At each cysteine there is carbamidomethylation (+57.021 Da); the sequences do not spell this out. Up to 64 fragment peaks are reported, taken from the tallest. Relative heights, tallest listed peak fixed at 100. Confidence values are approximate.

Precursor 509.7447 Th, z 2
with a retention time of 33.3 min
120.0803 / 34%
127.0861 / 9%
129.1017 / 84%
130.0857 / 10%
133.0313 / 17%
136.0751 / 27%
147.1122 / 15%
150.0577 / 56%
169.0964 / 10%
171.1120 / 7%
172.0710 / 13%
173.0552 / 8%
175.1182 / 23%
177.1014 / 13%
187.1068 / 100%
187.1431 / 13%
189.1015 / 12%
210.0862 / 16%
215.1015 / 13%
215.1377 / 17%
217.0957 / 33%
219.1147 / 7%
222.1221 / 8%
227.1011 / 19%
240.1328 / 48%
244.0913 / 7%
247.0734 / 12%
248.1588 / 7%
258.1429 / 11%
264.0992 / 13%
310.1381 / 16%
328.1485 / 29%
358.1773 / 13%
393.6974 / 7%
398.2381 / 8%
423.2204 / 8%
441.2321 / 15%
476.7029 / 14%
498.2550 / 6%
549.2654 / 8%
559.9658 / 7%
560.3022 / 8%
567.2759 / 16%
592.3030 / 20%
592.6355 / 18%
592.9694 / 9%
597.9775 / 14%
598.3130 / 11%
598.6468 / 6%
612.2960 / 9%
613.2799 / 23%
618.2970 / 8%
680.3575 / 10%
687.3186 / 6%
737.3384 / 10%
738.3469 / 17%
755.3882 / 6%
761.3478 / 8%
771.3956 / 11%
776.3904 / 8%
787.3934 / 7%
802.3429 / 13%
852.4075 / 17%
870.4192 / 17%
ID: EKPETLGNM
Chance of being right: 90%
Molecular formula: C42H71N11O16S
Calculated monoisotopic mass: 1017.4801 Da
Precursor error: -5.1 ppm
Intensity explained: 18%
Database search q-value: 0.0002
Protein match: Large ribosomal subunit protein uL3-like (Rpl3l, E9PWZ3)
Position in protein: 399-407
Order not fixed by the main ion series: E1-K2, P3-G7
Interpreted peaks: y1 150.0577 | y2 264.0992 | y7 761.3478 | b2 258.1429 | b7 755.3882 | y2-NH3 247.0734 | b2-H2O 240.1328 | b5-H2O 567.2759 | b6-H2O 680.3575 | b8-NH3 852.4075

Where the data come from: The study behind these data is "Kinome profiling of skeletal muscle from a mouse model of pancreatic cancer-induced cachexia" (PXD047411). Sample source (organism): Mus musculus. Recorded for this sample: strain: C57BL/6J; material: quadriceps muscle; extract: multiplexed kinase inhibitor bead enrichment. Cleavage enzyme: trypsin. Instrument: Q Exactive HF; fragmentation: HCD.